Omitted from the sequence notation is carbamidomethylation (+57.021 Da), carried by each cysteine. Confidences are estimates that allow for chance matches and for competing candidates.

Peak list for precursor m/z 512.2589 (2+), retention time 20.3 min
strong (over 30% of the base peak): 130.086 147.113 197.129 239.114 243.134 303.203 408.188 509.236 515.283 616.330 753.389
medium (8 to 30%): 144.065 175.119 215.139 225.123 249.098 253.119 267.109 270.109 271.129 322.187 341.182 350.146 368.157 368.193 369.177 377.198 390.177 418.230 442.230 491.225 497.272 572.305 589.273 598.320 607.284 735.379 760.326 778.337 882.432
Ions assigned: y5 at 515.283, y1 at 147.113, y1-17 at 130.086, y6 at 616.330, y3 at 303.203, internal-HT at 239.114, y7 at 753.389, a2 at 243.134, b4 at 509.236, b3 at 408.188, internal-EH at 267.109, y7-18 at 735.379, y7(2+) at 377.198, b2-18 at 253.119, internal-PDG at 270.109, y7-18(2+) at 368.193, internal-PDGV at 369.177, y8 at 882.432, b4-18 at 491.225, b2 at 271.129, b7 at 778.337, b3-18 at 390.177, internal-EH-18 at 249.098, b7-18 at 760.326, y6-18 at 598.320, y5-18 at 497.272, y4 at 418.230, internal-EHT at 368.157, internal-EHT-18 at 350.146
Matches:
- [+42.0106]-VEHTPDGVK [very strong]
PTMs: acetylation on the N-terminus
Formula: C44H70N12O16
Monoisotopic mass: 1022.5033 Da
Share of listed intensity explained: 81%
Bonds covered: 8 of 8
From protein: Glycogen phosphorylase, brain form (PYGB, P11216)
Neutral mass: 1022.503 Da
Order not shown by the fragments: none

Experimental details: Taxonomy: Homo sapiens. Recorded for this sample: clinical group: histologically normal; time: fetal; material: heart; extract: SDS-PAGE gel protein fractionation; method: gel fractionation, LTQ Orbitrap Velos; fraction: 10. Cleaved with trypsin. Fragment ions were generated by HCD.